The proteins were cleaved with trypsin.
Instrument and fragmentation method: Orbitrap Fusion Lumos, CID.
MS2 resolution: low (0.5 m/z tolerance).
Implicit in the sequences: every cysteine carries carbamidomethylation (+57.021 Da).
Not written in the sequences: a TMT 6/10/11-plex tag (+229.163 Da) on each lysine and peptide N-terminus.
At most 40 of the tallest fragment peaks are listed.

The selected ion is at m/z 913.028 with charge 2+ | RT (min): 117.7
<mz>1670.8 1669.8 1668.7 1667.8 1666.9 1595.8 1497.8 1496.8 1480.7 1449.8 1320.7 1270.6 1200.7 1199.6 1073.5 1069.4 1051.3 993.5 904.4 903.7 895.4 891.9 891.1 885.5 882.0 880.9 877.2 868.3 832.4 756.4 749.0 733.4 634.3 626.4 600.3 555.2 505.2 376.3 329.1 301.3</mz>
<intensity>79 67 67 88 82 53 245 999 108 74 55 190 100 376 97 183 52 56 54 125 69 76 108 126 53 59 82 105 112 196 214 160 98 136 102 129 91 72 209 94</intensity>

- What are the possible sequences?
  VPEAPQAAVVEEK - 0.99

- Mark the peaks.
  {"1496.8": "y12", "1199.6": "y9", "1497.8": "y12 isotope", "749.0": "y12^2", "329.1": "b1", "1270.6": "y10", "733.4": "y4", "626.4": "b4", "555.2": "b3", "885.5": "y6-H2O", "832.4": "y5", "600.3": "y9^2", "1200.7": "y9 isotope", "634.3": "y3", "301.3": "a1", "505.2": "y2", "1449.8": "b12", "376.3": "y1", "993.5": "b8", "1320.7": "b11", "904.4": "b7-H2O"}

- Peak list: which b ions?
  b1, b3, b4, b8, b11 and b12.